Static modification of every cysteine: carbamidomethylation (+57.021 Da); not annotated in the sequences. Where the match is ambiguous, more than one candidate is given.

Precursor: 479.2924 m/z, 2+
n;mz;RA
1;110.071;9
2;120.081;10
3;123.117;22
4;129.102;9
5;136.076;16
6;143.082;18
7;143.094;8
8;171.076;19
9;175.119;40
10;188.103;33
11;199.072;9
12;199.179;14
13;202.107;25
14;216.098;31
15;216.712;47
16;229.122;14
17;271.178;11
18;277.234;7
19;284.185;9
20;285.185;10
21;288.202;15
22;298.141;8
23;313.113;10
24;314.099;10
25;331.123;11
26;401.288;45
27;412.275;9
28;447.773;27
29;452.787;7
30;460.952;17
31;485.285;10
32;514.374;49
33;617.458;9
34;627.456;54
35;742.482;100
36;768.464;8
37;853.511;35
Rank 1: NTDLIILR, firm
Explained intensity: 53%; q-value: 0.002; Neutral mass: 956.570 Da; Specificity: one end was not made by the enzyme
Identified fragments: y1 at 175.119, a2 at 188.103, b2-17 at 199.072, b2 at 216.098, y2-17 at 271.178, y2 at 288.202, b3-18 at 313.113, b3-17 at 314.099, b3 at 331.123, y3 at 401.288, y4 at 514.374, y5 at 627.456, y6 at 742.482

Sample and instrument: This sample is of Homo sapiens origin. The peptides come from proteins digested with trypsin. Tandem mass spectra were obtained on Q Exactive by means of HCD fragmentation.